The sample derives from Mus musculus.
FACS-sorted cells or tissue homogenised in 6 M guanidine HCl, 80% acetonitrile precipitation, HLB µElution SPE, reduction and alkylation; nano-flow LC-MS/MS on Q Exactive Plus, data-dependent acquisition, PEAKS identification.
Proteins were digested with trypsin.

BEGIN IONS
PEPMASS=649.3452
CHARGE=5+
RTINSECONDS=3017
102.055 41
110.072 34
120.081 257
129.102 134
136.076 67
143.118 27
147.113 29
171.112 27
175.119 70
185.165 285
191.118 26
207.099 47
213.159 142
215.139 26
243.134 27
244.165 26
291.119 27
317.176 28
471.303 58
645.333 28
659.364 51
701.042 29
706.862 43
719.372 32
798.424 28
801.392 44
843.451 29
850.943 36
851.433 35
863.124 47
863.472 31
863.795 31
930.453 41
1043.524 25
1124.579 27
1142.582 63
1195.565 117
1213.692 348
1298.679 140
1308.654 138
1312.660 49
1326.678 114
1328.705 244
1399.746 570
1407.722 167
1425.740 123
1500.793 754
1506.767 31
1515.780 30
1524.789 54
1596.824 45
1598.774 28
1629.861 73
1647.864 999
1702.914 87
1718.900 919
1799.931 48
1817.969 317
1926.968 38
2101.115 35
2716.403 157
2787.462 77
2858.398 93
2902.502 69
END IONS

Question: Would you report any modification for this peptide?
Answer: None.

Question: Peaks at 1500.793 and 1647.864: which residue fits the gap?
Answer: The difference is 147.071, which corresponds to phenylalanine (F), residue mass 147.068.

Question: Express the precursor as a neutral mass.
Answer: 3241.690 Da, where the mass equals 5 times (m/z − 1.00728).

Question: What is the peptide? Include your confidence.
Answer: VLENAEGARTTPSVVAFTADGERLVGMPAKR 99%

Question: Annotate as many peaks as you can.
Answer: 102.06: imm. E | 120.08: imm. F | 143.12: VA-CO internal | 171.11: VA internal | 175.12: y1 | 185.17: a2 | 213.16: b2 | 215.14: LE-CO internal | 243.13: LE internal | 471.30: y4 | 659.36: y6 | 701.04: y20^3 | 798.42: b16^2 | 850.94: y16-H2O^2 | 851.43: y16-NH3^2 | 863.12: y25^3 | 1124.58: b11-H2O | 1142.58: b11 | 1213.69: y11 | 1308.65: b13-H2O | 1312.66: b26-NH3^2 | 1326.68: b13 | 1328.71: y12 | 1399.75: y13 | 1407.72: b14-H2O | 1425.74: b14 | 1500.79: y14 | 1506.77: b15-H2O | 1515.78: y29^2 | 1524.79: b15 | 1629.86: y15-H2O | 1647.86: y15 | 1718.90: y16 | 1799.93: y17-H2O | 1817.97: y17 | 2101.12: y20 | 2716.40: y26 | 2787.46: y27

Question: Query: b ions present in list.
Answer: b2, b11, b13, b14, b15 and b16.

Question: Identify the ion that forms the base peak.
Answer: The peak at m/z 1647.864 is the ion y15, which here means the last 15 residues (FTADGERLVGMPAKR), charge 1+.